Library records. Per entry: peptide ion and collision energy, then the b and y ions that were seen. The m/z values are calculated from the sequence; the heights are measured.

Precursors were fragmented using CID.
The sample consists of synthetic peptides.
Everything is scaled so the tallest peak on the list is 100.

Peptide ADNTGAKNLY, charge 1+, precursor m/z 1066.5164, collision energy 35
402.162 1 b4
409.208 1 y3
459.183 2 b5
530.221 11 b6
537.303 12 y4
608.340 4 y5
658.315 14 b7
665.362 10 y6
766.409 8 y7
772.358 29 b8
880.452 50 y8
885.442 100 b9
995.479 2 y9

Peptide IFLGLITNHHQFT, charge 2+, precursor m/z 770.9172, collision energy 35
261.160 6 b2
267.134 1 y2
374.244 2 b3
395.193 2 y3
431.265 11 b4
442.704 2 y7²⁺
499.246 8 y8²⁺
532.251 5 y4
544.349 14 b5
555.788 1 y9²⁺
573.825 3 b10²⁺
584.299 8 y10²⁺
637.854 69 b11²⁺
640.841 34 y11²⁺
657.433 10 b6
669.310 8 y5
711.388 100 b12²⁺
714.375 11 y12²⁺
758.481 4 b7
783.353 9 y6
872.524 1 b8
884.401 36 y7
997.485 31 y8
1009.583 5 b9
1110.569 6 y9
1146.642 18 b10
1167.591 18 y10
1274.700 2 b11
1280.675 8 y11
1427.743 1 y12

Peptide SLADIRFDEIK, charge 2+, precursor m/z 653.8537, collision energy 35
201.123 5 b2
260.197 27 y2
272.160 3 b3
326.171 1 y5²⁺
387.187 8 b4
389.239 10 y3
402.224 1 b7²⁺
404.222 1 y6²⁺
460.764 51 y7²⁺
500.271 2 b5
504.266 3 y4
518.277 7 y8²⁺
524.259 3 b9²⁺
553.796 20 y9²⁺
580.801 2 b10²⁺
610.338 8 y10²⁺
656.373 1 b6
803.441 4 b7
807.436 8 y6
918.468 50 b8
920.520 34 y7
1035.547 8 y8
1047.510 100 b9
1106.584 16 y9
1160.595 56 b10
1219.668 1 y10

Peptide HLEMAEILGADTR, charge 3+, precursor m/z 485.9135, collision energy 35
175.119 2 y1
196.100 1 y3²⁺
251.150 1 b2
256.120 1 b4²⁺
260.130 1 y5²⁺
276.167 4 y2
291.639 1 b5²⁺
316.672 6 y6²⁺
356.160 1 b6²⁺
373.214 5 y7²⁺
380.193 1 b3
391.194 3 y3
412.702 15 b7²⁺
462.231 8 y4
469.244 100 b8²⁺
473.254 4 y9²⁺
497.755 9 b9²⁺
511.233 1 b4
519.252 60 y5
533.273 7 b10²⁺
538.774 1 y10²⁺
582.270 1 b5
590.787 2 b11²⁺
603.295 1 y11²⁺
632.336 5 y6
641.311 2 b12²⁺
711.313 6 b6
745.420 7 y7
824.397 17 b7
874.463 1 y8
937.481 1 b8
945.500 1 y9
994.503 1 b9
1205.583 1 y11

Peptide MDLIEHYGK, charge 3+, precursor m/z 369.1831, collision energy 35
147.113 6 y1
184.102 2 y3²⁺
204.134 11 y2
247.075 100 b2
252.632 1 y4²⁺
367.198 1 y3
370.176 1 b6²⁺
430.237 10 y7²⁺
451.707 1 b7²⁺
473.243 5 b4
504.257 24 y4
602.285 1 b5
633.299 61 y5
739.344 1 b6
746.383 34 y6
859.467 1 y7
959.429 1 b8

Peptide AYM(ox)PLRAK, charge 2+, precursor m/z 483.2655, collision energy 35
147.113 2 y1
218.150 3 y2
235.108 8 b2
244.171 3 y4²⁺
366.215 57 y6²⁺
374.251 7 y3
382.143 21 b3
410.213 2 b7²⁺
447.747 13 y7²⁺
487.335 1 y4
584.388 100 y5
592.280 2 b5
731.423 14 y6
748.381 3 b6
819.418 26 b7

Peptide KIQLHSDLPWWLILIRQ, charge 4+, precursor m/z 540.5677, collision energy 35
207.467 1 b5³⁺
208.634 1 y3²⁺
242.168 1 b4²⁺
242.186 1 b2
265.176 3 y4²⁺
303.178 8 y2
310.698 1 b5²⁺
312.515 1 b8³⁺
321.719 9 y5²⁺
344.866 1 b9³⁺
354.214 1 b6²⁺
370.245 1 b3
378.261 6 y6²⁺
406.893 1 b10³⁺
411.727 1 b7²⁺
416.262 53 y3
468.919 26 b11³⁺
471.300 2 y7²⁺
483.329 1 b4
506.614 59 b12³⁺
516.795 1 b9²⁺
529.346 43 y4
544.308 11 b13³⁺
564.340 1 y8²⁺
597.342 1 y14³⁺
609.835 5 b10²⁺
620.388 12 b5
642.430 30 y5
669.408 1 y10²⁺
677.723 1 y16³⁺
702.875 71 b11²⁺
707.420 1 b6
755.514 5 y6
759.417 100 b12²⁺
770.438 1 y12²⁺
815.959 48 b13²⁺
822.447 1 b7
872.501 6 b14²⁺
895.509 1 y14²⁺
929.043 1 b15²⁺
935.531 1 b8
941.593 1 y7
959.539 1 y15²⁺
1007.093 1 b16²⁺
1218.663 1 b10
1337.809 1 y10
1404.742 1 b11

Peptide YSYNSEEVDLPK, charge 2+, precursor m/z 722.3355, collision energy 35
244.166 25 y2
251.103 8 b2
357.250 25 y3
414.166 2 b3
415.219 1 y7²⁺
458.735 1 y8²⁺
472.277 24 y4
515.756 1 y9²⁺
528.209 17 b4
571.345 22 y5
597.288 25 y10²⁺
615.241 4 b5
640.804 7 y11²⁺
700.388 39 y6
744.284 3 b6
829.430 41 y7
873.326 4 b7
916.462 76 y8
972.395 7 b8
1030.505 100 y9
1087.422 34 b9
1193.568 44 y10
1200.505 31 b10
1280.600 14 y11
1297.558 2 b11

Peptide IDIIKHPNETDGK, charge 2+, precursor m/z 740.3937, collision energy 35
229.118 2 b2
319.161 4 y3
332.151 1 y6²⁺
342.202 36 b3
380.677 2 y7²⁺
409.250 3 b7²⁺
420.209 6 y4
449.207 2 y8²⁺
455.286 19 b4
466.272 1 b8²⁺
513.254 6 y9²⁺
549.251 4 y5
569.796 12 y10²⁺
581.317 1 b10²⁺
583.381 7 b5
626.338 50 y11²⁺
638.830 21 b11²⁺
663.294 12 y6
667.341 8 b12²⁺
683.852 6 y12²⁺
720.440 7 b6
760.347 73 y7
817.493 2 b7
897.406 100 y8
931.536 6 b8
1025.501 28 y9
1060.579 5 b9
1138.585 8 y10
1161.626 1 b10
1251.669 1 y11
1276.653 26 b11
1333.675 6 b12
1366.696 1 y12

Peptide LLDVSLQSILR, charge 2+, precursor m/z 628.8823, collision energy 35
175.119 1 y1
227.175 14 b2
288.203 33 y2
342.202 35 b3
365.235 1 y6²⁺
401.287 28 y3
408.751 1 y7²⁺
441.271 23 b4
458.285 1 y8²⁺
488.319 60 y4
515.798 11 y9²⁺
528.303 16 b5
572.340 8 y10²⁺
616.378 54 y5
641.387 13 b6
729.462 33 y6
769.445 31 b7
816.494 100 y7
856.477 21 b8
915.562 25 y8
969.562 25 b9
1030.589 77 y9
1082.646 11 b10
1143.673 1 y10

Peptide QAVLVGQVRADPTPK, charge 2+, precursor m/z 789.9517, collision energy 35
244.166 4 y2
299.171 1 b3
345.213 1 y3
412.255 2 b4
442.253 28 y8²⁺
442.266 28 y4
476.290 1 b9²⁺
506.283 1 y9²⁺
511.324 1 b5
534.793 1 y10²⁺
557.293 1 y5
568.345 1 b6
569.322 1 b11²⁺
584.328 1 y11²⁺
617.849 1 b12²⁺
628.330 1 y6
640.870 2 y12²⁺
668.373 1 b13²⁺
690.404 2 y13²⁺
696.404 2 b7
716.899 2 b14²⁺
784.431 1 y7
795.472 1 b8
883.500 2 y8
951.573 2 b9
1011.558 1 y9
1022.611 2 b10
1068.580 9 y10
1137.637 100 b11
1167.648 4 y11
1234.690 1 b12
1280.732 2 y12
1335.738 6 b13
1379.801 1 y13
1432.791 1 b14
1450.838 1 y14